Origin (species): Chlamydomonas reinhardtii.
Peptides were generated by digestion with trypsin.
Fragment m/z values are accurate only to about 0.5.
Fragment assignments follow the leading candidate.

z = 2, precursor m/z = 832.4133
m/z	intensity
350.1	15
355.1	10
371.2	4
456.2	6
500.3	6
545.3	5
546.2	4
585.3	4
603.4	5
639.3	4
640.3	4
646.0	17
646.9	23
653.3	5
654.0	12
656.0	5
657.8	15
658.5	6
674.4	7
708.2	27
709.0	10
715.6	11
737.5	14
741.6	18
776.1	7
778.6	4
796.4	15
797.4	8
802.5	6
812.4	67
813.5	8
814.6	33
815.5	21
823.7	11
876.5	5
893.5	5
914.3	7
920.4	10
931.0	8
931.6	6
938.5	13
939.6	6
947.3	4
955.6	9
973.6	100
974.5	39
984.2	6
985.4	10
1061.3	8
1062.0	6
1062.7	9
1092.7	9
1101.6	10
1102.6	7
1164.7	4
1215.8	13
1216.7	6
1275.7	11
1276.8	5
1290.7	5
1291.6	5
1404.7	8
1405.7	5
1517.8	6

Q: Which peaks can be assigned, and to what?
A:
y5	603.4
y8 +GSE	876.5
y9 +P	973.6
y10 +K	1101.6
y11 +N	1215.8
y13^2 +DV	715.6
b3 +SFD	350.1
b12	1275.7
b13 +E	1404.7
b14 +L	1517.8
y3-H2O	371.2
y5-H2O	585.3
y7-NH3	802.5
y9-H2O	955.6
b5-H2O	545.3
b6-NH3	674.4
p-H2O^2	823.7
y9 13C	974.5
y10 13C	1102.6
y11 13C	1216.7
b12 13C	1276.8
b13 13C	1405.7

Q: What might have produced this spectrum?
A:
1. SFDVNKPGSEVDELK (0.99)